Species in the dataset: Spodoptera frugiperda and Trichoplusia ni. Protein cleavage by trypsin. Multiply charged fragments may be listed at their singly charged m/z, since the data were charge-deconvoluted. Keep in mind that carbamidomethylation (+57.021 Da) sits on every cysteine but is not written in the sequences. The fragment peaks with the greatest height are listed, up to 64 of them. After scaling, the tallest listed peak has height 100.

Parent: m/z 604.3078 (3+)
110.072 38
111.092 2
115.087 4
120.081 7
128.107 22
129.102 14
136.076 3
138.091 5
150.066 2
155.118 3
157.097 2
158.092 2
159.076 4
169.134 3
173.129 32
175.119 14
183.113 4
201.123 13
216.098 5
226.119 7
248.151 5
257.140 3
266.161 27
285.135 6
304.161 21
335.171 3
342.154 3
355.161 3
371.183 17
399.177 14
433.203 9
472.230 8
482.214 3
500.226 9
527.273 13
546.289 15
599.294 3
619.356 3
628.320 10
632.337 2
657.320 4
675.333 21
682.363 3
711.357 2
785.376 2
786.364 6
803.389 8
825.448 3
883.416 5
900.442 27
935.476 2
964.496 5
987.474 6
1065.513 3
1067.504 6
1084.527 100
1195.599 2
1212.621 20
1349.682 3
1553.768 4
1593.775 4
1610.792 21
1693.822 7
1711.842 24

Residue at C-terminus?
R = arginine.

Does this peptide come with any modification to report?
None.

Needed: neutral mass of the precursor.
(m/z − 1.00728) × 3 = 1809.902 Da.

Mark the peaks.
110.072 imm(H)
120.081 imm(F)
158.092 y(1)-NH3
159.076 int. TG
173.129 a(2)
175.119 y(1)
183.113 b(2)-H2O
201.123 b(2)
216.098 int. TGG
226.119 int. PQ
257.140 int. FH-CO
266.161 int. HK
285.135 int. FH
304.161 y(2)
342.154 int. GFH
355.161 int. PQE
399.177 int. GGFH
433.203 y(3)
546.289 y(4)
599.294 b(6)
657.320 y(5)-H2O
675.333 y(5)
785.376 y(6)-H2O
786.364 y(6)-NH3
803.389 y(6)
883.416 y(7)-NH3
900.442 y(7)
987.474 y(8)
1067.504 y(9)-NH3
1084.527 y(9)
1195.599 y(10)-NH3
1212.621 y(10)
1349.682 y(11)
1553.768 y(13)
1593.775 y(14)-NH3
1610.792 y(14)
1693.822 y(15)-H2O
1711.842 y(15)

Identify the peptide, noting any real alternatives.
VTGGFHKPSPQEIEER
Est. probability: 99%

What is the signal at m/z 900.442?
The peak at m/z 900.442 is y(7): the last 7 residues (PQEIEER), charge 1+.